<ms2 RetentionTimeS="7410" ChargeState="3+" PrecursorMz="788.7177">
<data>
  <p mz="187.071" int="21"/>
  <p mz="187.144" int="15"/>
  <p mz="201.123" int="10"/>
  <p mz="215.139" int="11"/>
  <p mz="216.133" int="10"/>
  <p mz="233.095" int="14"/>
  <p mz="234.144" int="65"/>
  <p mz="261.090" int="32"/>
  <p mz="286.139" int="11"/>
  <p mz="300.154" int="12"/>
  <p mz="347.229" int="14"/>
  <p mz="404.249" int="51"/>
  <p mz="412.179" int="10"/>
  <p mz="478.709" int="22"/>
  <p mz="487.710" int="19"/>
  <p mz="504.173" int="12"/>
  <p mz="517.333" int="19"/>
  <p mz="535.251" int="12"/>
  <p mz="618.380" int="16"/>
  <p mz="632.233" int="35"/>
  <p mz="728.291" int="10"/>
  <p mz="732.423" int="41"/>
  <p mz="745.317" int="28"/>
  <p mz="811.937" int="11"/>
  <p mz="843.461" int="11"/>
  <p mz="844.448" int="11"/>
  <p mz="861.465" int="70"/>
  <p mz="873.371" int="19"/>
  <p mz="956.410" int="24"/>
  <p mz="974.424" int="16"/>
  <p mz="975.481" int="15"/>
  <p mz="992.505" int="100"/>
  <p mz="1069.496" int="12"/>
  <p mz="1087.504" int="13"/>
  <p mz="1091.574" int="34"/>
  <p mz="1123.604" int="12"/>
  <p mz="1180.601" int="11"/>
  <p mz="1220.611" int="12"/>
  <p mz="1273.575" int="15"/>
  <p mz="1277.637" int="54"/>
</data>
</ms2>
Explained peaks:
- y2 +SK, 234.144
- y3 +I, 347.229
- y4 +G, 404.249
- y5 +L, 517.333
- y6 +T, 618.380
- y7 +N, 732.423
- y8 +E, 861.465
- y9 +M, 992.505
- y10 +V, 1091.574
- y11 +E, 1220.611
- y12 +G, 1277.637
- b2 +ME, 261.090
- b4 +DQ, 504.173
- b5 +Q, 632.233
- b6 +L, 745.317
- b7 +Q, 873.371
- b8 +T, 974.424
- b9 +L, 1087.504
- b11 +GE, 1273.575
- y2-H2O, 216.133
- y8-H2O, 843.461
- y9-NH3, 975.481
- b6-NH3, 728.291
- b8-H2O, 956.410
- b9-H2O, 1069.496
- a2, 233.095
- internal GE, 187.071
- internal TL-CO, 187.144
- internal IS, 201.123
- internal TL, 215.139
- internal GEV, 286.139
- internal LGE, 300.154
Likeliest peptide: MEDQQLQTLGEVMENTLGISK (confidence 99%)
Mods: none | Error: -1.5 ppm | Matched intensity: 88% | Cleavages seen: 17 of 20 | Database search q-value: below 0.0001 | Neutral mass: 2363.131 Da

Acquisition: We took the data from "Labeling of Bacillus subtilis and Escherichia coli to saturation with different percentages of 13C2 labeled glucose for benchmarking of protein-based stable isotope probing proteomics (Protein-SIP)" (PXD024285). The study covers Escherichia coli and Bacillus subtilis subsp. subtilis 6051-HGW. Sample conditions: strain: K12; material: cells; medium: M9 minimal medium with glucose; treatment: glucose-2-13C labeling; dose: 0% 13C2 glucose (natural abundance). Peptides were produced with trypsin as the protease. Acquisition: HCD on Q Exactive Plus.